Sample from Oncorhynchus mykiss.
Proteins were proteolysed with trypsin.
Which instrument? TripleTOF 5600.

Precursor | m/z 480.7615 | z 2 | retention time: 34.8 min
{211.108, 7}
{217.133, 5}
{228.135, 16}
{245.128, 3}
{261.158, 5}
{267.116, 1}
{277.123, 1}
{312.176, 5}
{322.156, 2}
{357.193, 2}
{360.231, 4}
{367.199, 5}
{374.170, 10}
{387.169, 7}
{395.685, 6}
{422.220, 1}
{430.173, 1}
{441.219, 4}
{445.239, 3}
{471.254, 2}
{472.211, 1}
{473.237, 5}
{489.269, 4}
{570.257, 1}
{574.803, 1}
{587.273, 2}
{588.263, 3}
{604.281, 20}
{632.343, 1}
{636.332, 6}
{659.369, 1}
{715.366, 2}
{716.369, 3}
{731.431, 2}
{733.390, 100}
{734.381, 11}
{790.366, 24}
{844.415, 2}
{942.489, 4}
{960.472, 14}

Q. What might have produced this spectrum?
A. VQPFEVNK (99%)

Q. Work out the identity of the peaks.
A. {"211.108": "b2-17", "217.133": "int PF-28", "228.135": "b2", "245.128": "int PF", "261.158": "y2", "360.231": "y3", "367.199": "y6^2", "374.170": "int PFE", "422.220": "y7-18^2", "471.254": "y4-18", "489.269": "y4", "636.332": "y5", "716.369": "y6-17", "733.390": "y6", "844.415": "y7-17"}